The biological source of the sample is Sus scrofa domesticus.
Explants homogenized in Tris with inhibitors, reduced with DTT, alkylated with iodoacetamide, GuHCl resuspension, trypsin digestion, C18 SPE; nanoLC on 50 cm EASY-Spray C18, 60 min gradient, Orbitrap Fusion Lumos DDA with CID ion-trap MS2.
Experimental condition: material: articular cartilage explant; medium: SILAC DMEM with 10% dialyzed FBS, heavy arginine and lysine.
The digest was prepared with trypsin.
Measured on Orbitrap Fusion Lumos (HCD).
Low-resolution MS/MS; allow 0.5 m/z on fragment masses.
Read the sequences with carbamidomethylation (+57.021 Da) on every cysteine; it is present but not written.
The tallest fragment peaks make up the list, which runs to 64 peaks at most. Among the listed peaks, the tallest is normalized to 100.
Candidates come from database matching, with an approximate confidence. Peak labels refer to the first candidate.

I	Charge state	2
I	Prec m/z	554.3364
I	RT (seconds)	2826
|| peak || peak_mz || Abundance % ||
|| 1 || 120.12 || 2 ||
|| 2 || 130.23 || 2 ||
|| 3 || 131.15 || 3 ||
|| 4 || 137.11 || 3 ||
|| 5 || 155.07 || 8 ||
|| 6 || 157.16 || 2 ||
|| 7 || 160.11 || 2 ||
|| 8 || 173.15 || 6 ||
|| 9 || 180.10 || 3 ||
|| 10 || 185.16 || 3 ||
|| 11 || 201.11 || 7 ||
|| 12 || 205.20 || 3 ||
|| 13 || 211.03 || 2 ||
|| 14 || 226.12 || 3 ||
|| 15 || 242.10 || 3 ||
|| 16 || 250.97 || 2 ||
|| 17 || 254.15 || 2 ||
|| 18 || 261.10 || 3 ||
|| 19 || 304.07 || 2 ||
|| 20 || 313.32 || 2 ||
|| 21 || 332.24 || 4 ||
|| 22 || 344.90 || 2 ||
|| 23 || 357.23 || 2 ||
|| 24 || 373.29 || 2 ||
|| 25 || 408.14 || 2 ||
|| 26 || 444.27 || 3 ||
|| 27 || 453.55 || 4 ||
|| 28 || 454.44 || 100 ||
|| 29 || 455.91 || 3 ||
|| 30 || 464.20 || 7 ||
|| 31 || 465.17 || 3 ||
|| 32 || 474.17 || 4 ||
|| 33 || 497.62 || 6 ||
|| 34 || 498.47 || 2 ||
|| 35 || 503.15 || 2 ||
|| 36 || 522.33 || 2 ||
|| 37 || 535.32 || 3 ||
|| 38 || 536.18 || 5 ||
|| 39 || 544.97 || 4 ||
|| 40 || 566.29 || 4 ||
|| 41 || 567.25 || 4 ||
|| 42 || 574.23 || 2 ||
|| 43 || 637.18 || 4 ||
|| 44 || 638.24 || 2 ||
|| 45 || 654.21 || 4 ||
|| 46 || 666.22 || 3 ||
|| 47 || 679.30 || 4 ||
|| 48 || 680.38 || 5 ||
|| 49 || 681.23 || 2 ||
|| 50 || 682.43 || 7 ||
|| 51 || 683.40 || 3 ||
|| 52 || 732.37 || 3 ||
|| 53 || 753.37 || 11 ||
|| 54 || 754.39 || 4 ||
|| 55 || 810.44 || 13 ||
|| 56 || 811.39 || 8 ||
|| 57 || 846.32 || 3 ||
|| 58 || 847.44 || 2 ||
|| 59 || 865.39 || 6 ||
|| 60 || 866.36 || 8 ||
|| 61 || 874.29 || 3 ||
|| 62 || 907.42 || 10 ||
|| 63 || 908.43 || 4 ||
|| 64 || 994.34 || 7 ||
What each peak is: 120.12 is immonium F | 137.11 is y(1)-H2O | 155.07 is y(1) | 173.15 is a(2) | 201.11 is b(2) | 254.15 is y(2) | 408.14 is b(5)-H2O | 454.44 is y(9)²⁺ | 464.20 is y(4) | 465.17 is y(4) isotope | 535.32 is y(5) | 682.43 is y(6) | 683.40 is y(6) isotope | 753.37 is y(7) | 754.39 is y(7) isotope | 810.44 is y(8) | 811.39 is y(8) isotope | 907.42 is y(9) | 908.43 is y(9) isotope
Putative peptide: ISPGAFAPLVK[Label:13C(6)15N(2)]
How sure: 0.99
Modifications: a heavy SILAC label on K11; Molecular formula: C47[13C]6H86N10[15N]2O13; Mass error: +0.3 ppm; Intensity explained: 58%; Bonds covered: 8 of 10; Precursor neutral mass: 1106.658 Da